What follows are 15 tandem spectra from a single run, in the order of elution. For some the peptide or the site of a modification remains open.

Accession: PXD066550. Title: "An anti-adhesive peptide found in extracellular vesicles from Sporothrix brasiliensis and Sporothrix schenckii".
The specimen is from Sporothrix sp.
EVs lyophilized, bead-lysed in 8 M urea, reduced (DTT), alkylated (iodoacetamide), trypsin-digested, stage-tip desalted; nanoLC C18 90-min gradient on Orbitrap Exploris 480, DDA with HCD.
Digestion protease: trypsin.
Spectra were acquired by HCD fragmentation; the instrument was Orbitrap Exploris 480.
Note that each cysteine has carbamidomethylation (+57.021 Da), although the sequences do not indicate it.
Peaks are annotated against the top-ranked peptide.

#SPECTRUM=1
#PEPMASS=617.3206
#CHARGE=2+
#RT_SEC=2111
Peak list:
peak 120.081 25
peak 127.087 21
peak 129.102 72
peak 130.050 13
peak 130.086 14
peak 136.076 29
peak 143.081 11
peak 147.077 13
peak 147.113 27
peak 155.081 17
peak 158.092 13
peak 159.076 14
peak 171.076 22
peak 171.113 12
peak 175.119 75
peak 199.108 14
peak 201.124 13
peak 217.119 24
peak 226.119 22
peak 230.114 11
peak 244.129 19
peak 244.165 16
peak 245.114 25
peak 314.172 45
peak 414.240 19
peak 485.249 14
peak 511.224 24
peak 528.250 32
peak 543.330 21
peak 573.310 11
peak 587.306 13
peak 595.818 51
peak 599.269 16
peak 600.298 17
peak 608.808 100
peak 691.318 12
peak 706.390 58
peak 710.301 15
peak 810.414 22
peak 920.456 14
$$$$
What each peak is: 175.12: y1, 543.33: y5, 706.39: y6, 528.25: b4, 691.32: b5, 158.09: y1-NH3, 511.22: b4-NH3, 608.81: prec-NH3²⁺, 136.08: imm(Y)
Top candidate: [+43.0058]-RVNDYPTAVR
Assignment confidence: speculative, 35%
Could also be: none close

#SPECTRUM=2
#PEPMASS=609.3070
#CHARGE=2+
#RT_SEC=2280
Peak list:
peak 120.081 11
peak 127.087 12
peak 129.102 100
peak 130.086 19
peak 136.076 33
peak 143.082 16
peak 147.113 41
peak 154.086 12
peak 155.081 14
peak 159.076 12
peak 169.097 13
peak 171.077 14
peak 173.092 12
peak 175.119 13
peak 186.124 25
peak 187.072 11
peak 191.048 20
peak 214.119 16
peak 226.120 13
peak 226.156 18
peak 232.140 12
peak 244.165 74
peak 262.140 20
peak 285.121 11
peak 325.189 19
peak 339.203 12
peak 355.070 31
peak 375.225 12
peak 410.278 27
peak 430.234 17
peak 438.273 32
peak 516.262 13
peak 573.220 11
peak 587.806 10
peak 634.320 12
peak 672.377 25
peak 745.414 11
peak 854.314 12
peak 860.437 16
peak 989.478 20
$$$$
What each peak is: 147.11: y1, 672.38: y6, 143.08: b2, 214.12: b3, 129.10: y1-H2O, 130.09: y1-NH3, 186.12: a3
Top candidate: AAAMEAPPAM[+15.9949]LK via the M+1 peak
Assignment confidence: tentative, 50%
Could also be: none close

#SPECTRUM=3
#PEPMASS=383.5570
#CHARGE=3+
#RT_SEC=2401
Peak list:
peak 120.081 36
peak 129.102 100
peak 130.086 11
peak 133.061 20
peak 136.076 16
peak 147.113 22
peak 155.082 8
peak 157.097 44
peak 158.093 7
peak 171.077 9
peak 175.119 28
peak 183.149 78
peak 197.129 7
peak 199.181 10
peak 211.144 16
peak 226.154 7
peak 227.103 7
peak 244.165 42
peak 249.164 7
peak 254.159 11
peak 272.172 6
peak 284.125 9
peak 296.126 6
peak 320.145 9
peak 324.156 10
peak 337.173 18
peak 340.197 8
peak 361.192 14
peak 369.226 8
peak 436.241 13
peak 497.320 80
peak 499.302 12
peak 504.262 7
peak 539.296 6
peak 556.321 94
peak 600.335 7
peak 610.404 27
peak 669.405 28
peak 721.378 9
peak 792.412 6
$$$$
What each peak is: 147.11: y1, 244.17: y2, 600.34: y6, 337.17: b2, 436.24: b3, 721.38: b6, 361.19: b6²⁺, 792.41: b7, 129.10: y1-H2O, 130.09: y1-NH3, 226.15: y2-H2O, 320.15: b2-NH3
Top candidate: [+43.0058]-RHVLGDALPK
Assignment confidence: fair, 70%
Could also be: none close

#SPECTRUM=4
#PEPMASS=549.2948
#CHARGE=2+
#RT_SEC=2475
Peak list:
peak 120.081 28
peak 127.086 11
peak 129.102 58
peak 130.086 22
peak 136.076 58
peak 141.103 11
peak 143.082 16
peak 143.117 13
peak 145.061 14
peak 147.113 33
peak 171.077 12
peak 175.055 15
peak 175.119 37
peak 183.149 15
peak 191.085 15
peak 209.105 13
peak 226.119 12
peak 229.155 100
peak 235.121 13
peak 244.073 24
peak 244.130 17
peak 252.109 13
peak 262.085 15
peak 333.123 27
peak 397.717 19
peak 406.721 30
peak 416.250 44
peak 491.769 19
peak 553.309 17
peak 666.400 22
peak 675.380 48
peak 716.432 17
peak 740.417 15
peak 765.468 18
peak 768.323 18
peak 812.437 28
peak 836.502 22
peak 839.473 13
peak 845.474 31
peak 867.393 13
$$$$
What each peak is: 147.11: y1, 416.25: y4, 553.31: y5, 666.40: y6, 765.47: y7, 836.50: y8, 262.09: b2, 333.12: b3, 129.10: y1-H2O, 130.09: y1-NH3, 244.07: b2-H2O
Top candidate: [+43.0058]-SMAVLHPTAK
Assignment confidence: good, 85%
Could also be: none close

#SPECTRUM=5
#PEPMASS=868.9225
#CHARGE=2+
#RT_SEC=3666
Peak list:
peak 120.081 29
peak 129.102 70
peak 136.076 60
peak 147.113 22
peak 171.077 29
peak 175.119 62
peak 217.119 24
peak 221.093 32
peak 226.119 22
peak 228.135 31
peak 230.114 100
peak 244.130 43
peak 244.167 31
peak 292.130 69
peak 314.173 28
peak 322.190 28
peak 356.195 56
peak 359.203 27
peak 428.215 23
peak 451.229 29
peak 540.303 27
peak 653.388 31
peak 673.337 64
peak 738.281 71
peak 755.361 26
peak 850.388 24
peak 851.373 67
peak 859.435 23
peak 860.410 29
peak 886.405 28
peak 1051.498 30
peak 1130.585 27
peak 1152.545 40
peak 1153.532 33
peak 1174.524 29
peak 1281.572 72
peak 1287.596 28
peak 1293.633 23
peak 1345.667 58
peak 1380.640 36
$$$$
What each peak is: 175.12: y1, 738.28: y7, 851.37: y8, 1051.50: y10, 1152.55: y11, 1281.57: y12, 1380.64: y13, 228.14: b2, 356.20: b3, 755.36: b7-NH3
Top candidate: LNQVETSLLGSCGSDR via the M+1 peak
Assignment confidence: firm, 99%
Could also be: none close

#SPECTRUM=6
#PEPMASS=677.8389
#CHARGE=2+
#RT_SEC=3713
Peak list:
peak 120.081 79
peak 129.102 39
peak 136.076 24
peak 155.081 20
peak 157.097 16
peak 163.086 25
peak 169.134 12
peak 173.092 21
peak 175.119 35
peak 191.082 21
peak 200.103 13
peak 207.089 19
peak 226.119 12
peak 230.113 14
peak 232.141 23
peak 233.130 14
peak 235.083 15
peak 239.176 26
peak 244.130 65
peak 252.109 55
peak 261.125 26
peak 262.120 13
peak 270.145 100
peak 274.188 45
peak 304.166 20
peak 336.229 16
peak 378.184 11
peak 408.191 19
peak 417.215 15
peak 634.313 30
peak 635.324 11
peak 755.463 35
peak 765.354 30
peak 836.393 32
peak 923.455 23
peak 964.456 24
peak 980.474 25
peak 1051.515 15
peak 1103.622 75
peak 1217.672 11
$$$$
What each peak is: 175.12: y1, 378.18: y6²⁺, 923.46: y8, 980.47: y9, 1051.52: y10, 157.10: b1, 304.17: b2, 129.10: a1, 226.12: internal-AGP, 120.08: imm(F)
Top candidate: [+43.0058]-LFAGPAPHTMNR
Assignment confidence: fair, 75%
Could also be: none close

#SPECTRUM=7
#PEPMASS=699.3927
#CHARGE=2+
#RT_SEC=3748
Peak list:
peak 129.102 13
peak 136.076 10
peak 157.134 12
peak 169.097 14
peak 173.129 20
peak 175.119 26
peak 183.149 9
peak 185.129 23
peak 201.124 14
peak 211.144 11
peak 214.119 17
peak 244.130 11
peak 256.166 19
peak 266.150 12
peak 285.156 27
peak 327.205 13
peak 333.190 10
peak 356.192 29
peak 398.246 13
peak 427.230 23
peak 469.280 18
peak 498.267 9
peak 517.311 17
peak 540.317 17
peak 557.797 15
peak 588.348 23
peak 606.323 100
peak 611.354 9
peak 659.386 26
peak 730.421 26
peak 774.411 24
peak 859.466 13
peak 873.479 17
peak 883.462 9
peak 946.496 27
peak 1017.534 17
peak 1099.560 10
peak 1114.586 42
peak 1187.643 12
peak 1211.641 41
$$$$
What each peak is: 175.12: y1, 774.41: y7, 873.48: y8, 1187.64: y11, 211.14: b2, 183.15: a2
Top candidate: LPSNLVAQADLTR
Assignment confidence: fair, 80%
Could also be: none close

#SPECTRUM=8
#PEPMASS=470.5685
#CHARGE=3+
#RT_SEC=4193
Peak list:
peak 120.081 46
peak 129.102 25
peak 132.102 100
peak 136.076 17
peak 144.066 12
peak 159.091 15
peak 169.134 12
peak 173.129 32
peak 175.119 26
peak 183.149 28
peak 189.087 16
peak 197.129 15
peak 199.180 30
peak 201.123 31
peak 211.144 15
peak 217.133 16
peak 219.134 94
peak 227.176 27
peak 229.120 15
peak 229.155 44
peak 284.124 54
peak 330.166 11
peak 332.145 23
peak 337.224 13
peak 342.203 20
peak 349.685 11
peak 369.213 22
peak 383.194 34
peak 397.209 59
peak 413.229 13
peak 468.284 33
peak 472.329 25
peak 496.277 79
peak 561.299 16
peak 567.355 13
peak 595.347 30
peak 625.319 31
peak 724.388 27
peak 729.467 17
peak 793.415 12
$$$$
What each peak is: 175.12: y1, 561.30: y5, 349.69: y6²⁺, 330.17: b3, 189.09: a2, 120.08: imm(F)
Top candidate: DTLFSFHAVSER via the M+1 peak
Assignment confidence: tentative, 55%
Could also be: none close

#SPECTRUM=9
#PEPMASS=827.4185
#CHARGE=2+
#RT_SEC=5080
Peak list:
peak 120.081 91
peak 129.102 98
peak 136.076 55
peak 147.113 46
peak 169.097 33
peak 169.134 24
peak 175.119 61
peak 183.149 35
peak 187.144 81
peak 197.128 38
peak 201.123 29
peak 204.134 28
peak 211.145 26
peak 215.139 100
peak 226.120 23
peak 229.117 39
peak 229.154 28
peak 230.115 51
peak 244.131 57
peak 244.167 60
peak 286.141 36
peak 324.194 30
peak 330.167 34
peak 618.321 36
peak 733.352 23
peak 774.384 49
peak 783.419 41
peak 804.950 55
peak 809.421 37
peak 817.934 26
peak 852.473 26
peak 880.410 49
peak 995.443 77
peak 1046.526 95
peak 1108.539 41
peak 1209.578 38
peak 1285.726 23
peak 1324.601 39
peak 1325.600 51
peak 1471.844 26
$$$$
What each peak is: 175.12: y1, 618.32: y5, 733.35: y6, 880.41: y7, 995.44: y8, 1108.54: y9, 1209.58: y10, 1324.60: y11, 215.14: b2, 197.13: b2-H2O, 187.14: a2, 330.17: internal-TID, 120.08: imm(F), 1325.60: y11 iso1
Top candidate: LTIDTIDFDSNLER via the M+2 peak
Assignment confidence: firm, 99%
Could also be: none close

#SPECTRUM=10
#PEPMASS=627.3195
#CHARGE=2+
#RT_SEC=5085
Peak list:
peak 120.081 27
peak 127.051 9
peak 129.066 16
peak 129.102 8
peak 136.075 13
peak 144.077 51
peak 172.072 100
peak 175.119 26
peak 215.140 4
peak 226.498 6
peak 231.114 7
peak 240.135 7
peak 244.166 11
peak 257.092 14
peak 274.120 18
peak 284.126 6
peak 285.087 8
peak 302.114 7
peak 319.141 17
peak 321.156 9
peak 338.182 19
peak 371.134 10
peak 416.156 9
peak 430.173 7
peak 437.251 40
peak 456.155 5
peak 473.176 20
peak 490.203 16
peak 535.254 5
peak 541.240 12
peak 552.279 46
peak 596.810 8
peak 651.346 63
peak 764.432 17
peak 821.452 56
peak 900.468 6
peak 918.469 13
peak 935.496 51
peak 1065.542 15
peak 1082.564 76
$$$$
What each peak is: 175.12: y1, 338.18: y2, 437.25: y3, 552.28: y4, 651.35: y5, 764.43: y6, 821.45: y7, 935.50: y8, 1082.56: y9, 172.07: b1, 319.14: b2, 490.20: b4, 321.16: y2-NH3, 535.25: y4-NH3, 918.47: y8-NH3, 1065.54: y9-NH3, 302.11: b2-NH3, 416.16: b3-NH3, 473.18: b4-NH3, 144.08: a1, 120.08: imm(F), 136.08: imm(Y)
Top candidate: [+43.0058]-QFNGLVDVYR
Assignment confidence: good, 90%
Could also be: none close

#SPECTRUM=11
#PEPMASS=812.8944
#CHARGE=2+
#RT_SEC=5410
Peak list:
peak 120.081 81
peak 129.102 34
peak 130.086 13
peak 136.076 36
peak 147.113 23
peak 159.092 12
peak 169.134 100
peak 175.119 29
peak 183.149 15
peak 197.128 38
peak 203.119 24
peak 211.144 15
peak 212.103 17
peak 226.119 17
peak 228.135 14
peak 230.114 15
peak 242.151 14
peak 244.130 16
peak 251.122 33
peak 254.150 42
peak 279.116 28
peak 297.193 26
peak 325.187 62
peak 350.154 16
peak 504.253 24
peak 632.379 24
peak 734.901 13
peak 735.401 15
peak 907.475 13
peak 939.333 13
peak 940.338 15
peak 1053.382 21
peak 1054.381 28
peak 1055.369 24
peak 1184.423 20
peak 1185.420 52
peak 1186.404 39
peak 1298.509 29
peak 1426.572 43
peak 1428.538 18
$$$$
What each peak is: 147.11: y1, 632.38: y5, 907.48: y8, 279.12: b2, 350.15: b3, 129.10: y1-H2O, 130.09: y1-NH3, 251.12: a2, 120.08: imm(F), 136.08: imm(Y)
Top candidate: FMAYGFGM[+15.9949]APIQFK via the M+1 peak
Assignment confidence: fair, 70%
Could also be: none close

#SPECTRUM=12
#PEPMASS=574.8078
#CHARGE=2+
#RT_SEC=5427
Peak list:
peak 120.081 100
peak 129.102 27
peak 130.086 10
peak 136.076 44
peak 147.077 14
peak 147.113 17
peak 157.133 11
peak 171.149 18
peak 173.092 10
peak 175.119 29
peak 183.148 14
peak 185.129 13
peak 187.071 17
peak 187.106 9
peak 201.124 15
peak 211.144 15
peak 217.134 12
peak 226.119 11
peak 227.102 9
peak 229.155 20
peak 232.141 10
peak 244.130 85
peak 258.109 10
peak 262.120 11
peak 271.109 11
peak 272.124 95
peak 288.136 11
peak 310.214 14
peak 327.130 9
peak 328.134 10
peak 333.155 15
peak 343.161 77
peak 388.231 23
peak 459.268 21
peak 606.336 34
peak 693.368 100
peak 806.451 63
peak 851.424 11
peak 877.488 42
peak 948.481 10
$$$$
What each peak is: 175.12: y1, 232.14: y2, 388.23: y4, 459.27: y5, 606.34: y6, 693.37: y7, 806.45: y8, 877.49: y9, 272.12: b2, 343.16: b3, 244.13: a2, 157.13: internal-IA-CO, 185.13: internal-IA, 201.12: internal-LS, 120.08: imm(F)
Top candidate: [+43.0058]-DIALSFAGVGR
Assignment confidence: fair, 80%
Could also be: none close

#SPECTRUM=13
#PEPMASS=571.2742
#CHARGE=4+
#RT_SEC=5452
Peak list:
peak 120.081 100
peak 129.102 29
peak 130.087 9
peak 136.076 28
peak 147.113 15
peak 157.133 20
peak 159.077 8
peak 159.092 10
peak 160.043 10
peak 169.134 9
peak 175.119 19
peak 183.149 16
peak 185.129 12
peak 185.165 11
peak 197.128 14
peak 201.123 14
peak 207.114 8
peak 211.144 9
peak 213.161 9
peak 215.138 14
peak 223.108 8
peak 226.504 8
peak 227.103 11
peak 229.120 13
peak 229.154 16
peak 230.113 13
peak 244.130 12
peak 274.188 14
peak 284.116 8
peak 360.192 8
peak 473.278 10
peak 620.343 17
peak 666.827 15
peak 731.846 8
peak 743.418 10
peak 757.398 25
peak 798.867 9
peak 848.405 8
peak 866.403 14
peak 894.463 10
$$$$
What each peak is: 175.12: y1, 620.34: y6, 757.40: y7, 894.46: y8, 666.83: y12²⁺, 848.41: y15²⁺, 120.08: imm(F)
Top candidate: FDNPLSFEGSFFHHGLSTSR
Assignment confidence: good, 90%
Could also be: none close

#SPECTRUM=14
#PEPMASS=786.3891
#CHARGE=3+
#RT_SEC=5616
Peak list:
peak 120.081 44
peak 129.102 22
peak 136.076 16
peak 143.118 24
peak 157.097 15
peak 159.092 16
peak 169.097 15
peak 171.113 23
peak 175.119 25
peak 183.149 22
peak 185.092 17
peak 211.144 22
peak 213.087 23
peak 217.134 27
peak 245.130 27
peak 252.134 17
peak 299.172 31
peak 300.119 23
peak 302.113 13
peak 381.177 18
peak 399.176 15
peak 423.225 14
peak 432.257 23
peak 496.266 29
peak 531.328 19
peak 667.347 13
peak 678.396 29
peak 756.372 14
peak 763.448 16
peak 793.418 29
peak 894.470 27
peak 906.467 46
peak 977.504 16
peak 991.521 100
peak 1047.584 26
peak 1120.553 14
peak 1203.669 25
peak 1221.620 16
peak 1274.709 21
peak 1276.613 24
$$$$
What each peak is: 175.12: y1, 906.47: y8, 977.50: y9, 1276.61: y12, 120.08: imm(F)
Top candidate: LAFQ[+0.9840]EFMIVPSDAPSFSEALR via the M+1 peak
Assignment confidence: tentative, 50%
Could also be: LAFQEFMIVPSDAPSFSEALR via the M+2 peak (speculative, 10%)
Either deamidation, or the instrument picked a heavier isotope.

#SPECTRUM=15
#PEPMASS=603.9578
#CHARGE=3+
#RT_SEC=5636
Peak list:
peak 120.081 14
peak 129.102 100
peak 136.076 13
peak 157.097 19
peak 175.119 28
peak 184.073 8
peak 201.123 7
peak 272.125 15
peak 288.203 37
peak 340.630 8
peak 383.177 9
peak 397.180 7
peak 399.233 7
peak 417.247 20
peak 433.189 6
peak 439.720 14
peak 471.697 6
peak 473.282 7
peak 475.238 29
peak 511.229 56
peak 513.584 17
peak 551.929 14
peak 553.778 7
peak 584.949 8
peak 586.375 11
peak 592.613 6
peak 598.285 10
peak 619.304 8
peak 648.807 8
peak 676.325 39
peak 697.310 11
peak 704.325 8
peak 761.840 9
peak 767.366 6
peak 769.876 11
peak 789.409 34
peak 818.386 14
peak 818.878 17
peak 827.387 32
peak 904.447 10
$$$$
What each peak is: 175.12: y1, 288.20: y2, 417.25: y3, 619.30: y5, 676.33: y6, 789.41: y7, 904.45: y8, 769.88: y13²⁺, 513.58: y13³⁺, 827.39: y14²⁺, 551.93: y14³⁺, 584.95: y15³⁺, 157.10: b2, 272.13: b3, 399.23: y3-H2O, 704.33: y12-H2O²⁺, 818.39: y14-H2O²⁺, 818.88: y14-NH3²⁺, 129.10: a2, 598.29: prec-NH3³⁺
Top candidate: GVDLEQLLDLGSDELR, carrying a calcium ion in place of two protons (+37.947 Da) at an undetermined site
Assignment confidence: good, 90%
Could also be: none close